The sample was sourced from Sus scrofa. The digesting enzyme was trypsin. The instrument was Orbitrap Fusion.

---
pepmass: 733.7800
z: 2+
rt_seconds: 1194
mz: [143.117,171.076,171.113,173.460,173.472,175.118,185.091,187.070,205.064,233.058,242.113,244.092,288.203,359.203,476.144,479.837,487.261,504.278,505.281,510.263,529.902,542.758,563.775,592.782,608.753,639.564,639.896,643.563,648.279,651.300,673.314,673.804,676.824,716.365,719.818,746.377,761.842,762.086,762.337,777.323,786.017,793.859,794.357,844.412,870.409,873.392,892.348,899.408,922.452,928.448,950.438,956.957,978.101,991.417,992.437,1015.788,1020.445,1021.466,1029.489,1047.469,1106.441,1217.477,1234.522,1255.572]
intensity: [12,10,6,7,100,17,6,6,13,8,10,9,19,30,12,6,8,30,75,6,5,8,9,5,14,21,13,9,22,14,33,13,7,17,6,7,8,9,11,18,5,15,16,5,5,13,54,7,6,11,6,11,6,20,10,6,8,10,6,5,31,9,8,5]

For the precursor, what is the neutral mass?
1465.545 Da, found by subtracting 1.00728 from the m/z and multiplying the difference by 2.

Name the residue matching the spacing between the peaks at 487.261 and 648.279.
A difference of 161.018 is observed; it matches cysteine (C) with carboxymethylation, residue mass 161.015.

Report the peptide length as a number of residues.
12 residues in total.

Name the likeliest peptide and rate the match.
  AC(+58.01)QDVDEC(+58.01)QPSR: 99%

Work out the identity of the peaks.
175.118 y1, 205.064 a2, 233.058 b2, 359.203 y3, 476.144 b4, 487.261 y4, 608.753 y10-H2O++, 648.279 y5, 777.323 y6, 892.348 y7, 991.417 y8, 1106.441 y9, 1217.477 y10-NH3

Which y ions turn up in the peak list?
y1, y3, y4, y5, y6, y7, y8 and y9.

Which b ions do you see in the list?
b2 and b4.

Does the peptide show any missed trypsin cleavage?
Count: 0.

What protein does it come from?
Nidogen-1 (NID1, F1RGY5), residues 796 to 807 (shared; other genes: 33).